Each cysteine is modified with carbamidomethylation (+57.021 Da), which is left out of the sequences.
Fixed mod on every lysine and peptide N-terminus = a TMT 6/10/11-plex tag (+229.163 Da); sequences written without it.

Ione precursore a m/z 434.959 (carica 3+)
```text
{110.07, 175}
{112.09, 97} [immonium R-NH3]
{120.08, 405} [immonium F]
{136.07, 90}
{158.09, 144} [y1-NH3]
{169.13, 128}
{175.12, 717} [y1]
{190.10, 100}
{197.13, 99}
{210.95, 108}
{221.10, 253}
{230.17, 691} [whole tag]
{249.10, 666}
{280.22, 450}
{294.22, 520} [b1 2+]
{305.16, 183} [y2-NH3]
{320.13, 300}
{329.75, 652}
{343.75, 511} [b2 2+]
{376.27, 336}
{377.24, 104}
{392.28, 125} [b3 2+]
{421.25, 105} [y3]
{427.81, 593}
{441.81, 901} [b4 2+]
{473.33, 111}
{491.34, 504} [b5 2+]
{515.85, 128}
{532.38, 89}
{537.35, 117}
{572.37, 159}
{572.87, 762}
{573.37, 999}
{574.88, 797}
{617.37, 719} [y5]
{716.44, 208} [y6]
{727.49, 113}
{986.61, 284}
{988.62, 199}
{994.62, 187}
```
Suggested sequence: KVPVVFR
ID confidence: near certain
Modified residues: only the fixed ones
Formula: C57[13C]8H109N13[15N]2O12
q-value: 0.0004
Protein's organism: Felis catus
Precursor neutral mass: 1301.855 Da
Order not fixed by the main ion series: none

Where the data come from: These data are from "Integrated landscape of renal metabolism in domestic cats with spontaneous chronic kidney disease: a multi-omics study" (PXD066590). Species of origin: Felis catus. Conditions of this sample: material: kidney cortex. The proteins had been digested by trypsin. The measurements were made on Orbitrap Fusion Lumos.